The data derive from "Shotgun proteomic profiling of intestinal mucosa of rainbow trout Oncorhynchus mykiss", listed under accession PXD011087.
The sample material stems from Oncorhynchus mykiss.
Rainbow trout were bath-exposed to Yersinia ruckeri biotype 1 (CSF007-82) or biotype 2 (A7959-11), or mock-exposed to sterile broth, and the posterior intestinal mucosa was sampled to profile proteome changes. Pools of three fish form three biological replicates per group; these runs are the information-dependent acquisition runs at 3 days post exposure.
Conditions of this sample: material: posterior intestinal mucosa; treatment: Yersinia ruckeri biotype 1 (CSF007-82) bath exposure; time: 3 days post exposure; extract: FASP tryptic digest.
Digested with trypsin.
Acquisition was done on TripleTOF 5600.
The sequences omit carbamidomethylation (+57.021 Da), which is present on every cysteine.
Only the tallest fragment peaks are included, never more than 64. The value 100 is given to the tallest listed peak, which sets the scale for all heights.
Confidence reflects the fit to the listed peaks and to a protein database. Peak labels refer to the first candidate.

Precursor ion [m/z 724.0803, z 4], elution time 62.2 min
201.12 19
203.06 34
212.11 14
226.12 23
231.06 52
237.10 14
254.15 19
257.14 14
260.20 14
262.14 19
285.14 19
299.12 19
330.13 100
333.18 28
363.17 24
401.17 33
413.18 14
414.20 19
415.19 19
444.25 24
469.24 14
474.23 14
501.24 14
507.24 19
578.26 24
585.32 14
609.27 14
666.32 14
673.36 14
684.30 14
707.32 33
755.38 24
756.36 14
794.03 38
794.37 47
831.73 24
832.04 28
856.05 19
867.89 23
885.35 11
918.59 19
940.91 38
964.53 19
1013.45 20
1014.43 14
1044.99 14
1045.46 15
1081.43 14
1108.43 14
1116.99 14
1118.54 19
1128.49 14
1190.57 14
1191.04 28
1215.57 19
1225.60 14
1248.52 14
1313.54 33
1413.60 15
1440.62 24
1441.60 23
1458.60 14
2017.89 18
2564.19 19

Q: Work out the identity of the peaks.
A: a2 203.06 | b2 231.06 | y2 262.14 | b3 330.13 | y3 333.18 | internal-SGFA 363.17 | b4 401.17 | internal-EER 415.19 | b10(2+) 507.24 | y6 755.38 | y20(3+) 794.03 | y21(3+) 831.73 | b17(2+) 940.91 | y8 1013.45 | y17(2+) 1044.99 | y9 1128.49 | y12-H2O 1440.62 | y12-NH3 1441.60 | y12 1458.60 | y16 2017.89 | y22 2564.19

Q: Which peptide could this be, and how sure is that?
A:
1. DDVALSGFAHFFKENSDEEREHADK (confidence 0.99)